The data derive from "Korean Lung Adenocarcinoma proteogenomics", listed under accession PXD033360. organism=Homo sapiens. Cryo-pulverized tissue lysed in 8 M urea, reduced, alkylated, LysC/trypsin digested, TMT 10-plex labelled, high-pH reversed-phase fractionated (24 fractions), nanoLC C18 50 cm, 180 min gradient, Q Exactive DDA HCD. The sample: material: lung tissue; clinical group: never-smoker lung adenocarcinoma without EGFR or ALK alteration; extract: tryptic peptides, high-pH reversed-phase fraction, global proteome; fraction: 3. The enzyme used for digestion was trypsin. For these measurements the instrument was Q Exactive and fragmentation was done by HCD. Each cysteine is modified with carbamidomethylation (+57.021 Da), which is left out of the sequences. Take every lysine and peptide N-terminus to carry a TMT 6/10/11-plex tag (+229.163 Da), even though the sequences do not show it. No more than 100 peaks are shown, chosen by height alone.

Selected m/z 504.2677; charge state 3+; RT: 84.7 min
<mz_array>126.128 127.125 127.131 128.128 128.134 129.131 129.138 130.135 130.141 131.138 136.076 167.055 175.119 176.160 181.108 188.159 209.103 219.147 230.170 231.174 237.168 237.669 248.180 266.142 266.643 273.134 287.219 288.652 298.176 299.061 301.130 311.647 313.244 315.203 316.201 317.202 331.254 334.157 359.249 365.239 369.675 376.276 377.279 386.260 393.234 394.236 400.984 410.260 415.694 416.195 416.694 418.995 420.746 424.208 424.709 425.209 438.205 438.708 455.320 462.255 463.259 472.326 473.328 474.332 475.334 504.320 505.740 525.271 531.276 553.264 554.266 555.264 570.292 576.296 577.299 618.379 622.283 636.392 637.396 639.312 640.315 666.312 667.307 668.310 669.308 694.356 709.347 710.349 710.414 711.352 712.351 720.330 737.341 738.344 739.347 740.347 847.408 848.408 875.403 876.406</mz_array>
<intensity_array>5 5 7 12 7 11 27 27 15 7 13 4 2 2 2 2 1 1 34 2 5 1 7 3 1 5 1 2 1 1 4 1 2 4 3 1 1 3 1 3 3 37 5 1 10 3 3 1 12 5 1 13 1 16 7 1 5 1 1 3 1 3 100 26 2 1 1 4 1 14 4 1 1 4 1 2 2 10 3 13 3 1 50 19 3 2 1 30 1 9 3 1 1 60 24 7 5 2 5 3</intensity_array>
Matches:
1) YCNAHYPK - firm, 99%
Molecular formula: C63[13C]8H105N15[15N]2O17S; Theoretical neutral mass: 1509.7804 Da; Precursor mass error: +0.6 ppm; Matched intensity: 83%; Bond coverage: 7 of 7; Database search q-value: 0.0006; Cleavage: one end was not made by the enzyme
Fragment matches:
- tag reporter, 126.128
- tag reporter, 127.125
- tag reporter, 127.131
- tag reporter, 128.128
- tag reporter, 128.134
- tag reporter, 129.131
- tag reporter, 129.138
- tag reporter, 130.135
- tag reporter, 130.141
- tag reporter, 131.138
- immonium Y, 136.076
- internal AH-CO, 181.108
- internal AH, 209.103
- tag ion, 230.170
- tag ion 13C, 231.174
- y2²⁺, 237.168
- y2²⁺ 13C, 237.669
- internal HY-CO, 273.134
- internal HY, 301.130
- y1-NH3, 359.249
- a1, 365.239
- y1, 376.276
- y1 13C, 377.279
- b1, 393.234
- b1 13C, 394.236
- b5²⁺, 438.205
- b5²⁺ 13C, 438.708
- y2-H2O, 455.320
- y2, 473.328
- y2 13C, 474.332
- y2 13C2, 475.334
- a2, 525.271
- b2, 553.264
- b2 13C, 554.266
- y3-H2O, 618.379
- y3, 636.392
- y3 13C, 637.396
- a3, 639.312
- a3 13C, 640.315
- b3, 667.307
- b3 13C, 668.310
- b3 13C2, 669.308
- a4, 710.349
- a4 13C, 711.352
- a4 13C2, 712.351
- b4-H2O, 720.330
- b4, 738.344
- b4 13C, 739.347
- b4 13C2, 740.347
- a5, 847.408
- a5 13C, 848.408
- b5, 875.403
- b5 13C, 876.406